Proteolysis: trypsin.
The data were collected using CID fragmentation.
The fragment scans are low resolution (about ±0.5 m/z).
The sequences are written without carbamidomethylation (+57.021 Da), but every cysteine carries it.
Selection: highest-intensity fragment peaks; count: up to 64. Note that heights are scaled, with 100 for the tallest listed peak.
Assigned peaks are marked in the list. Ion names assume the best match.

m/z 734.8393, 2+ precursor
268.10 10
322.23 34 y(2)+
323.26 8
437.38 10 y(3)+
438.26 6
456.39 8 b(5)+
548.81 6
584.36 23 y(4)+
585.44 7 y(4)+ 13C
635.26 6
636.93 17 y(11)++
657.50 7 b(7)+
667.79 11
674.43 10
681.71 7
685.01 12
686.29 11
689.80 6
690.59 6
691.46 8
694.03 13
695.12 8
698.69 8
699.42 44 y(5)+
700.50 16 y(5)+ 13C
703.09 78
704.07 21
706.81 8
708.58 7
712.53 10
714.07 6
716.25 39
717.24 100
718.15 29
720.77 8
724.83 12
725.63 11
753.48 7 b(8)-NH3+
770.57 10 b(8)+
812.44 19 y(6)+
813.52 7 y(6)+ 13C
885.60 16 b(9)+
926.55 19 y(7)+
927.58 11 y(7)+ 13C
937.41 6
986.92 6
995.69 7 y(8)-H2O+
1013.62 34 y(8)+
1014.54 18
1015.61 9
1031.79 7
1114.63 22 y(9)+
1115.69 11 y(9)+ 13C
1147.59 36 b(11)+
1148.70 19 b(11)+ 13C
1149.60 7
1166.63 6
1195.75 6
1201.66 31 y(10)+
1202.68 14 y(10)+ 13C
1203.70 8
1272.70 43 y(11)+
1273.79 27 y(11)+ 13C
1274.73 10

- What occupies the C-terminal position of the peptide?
  Arginine, symbol R.

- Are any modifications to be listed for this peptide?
  Yes; oxidation on M10.

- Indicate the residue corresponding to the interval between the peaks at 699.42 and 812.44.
  The gap amounts to 113.02; the matching residue is leucine or isoleucine (L/I) at residue mass 113.08.

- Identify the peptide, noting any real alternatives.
  1. PVASTSNLDM[Oxidation]DFR, very high, 99%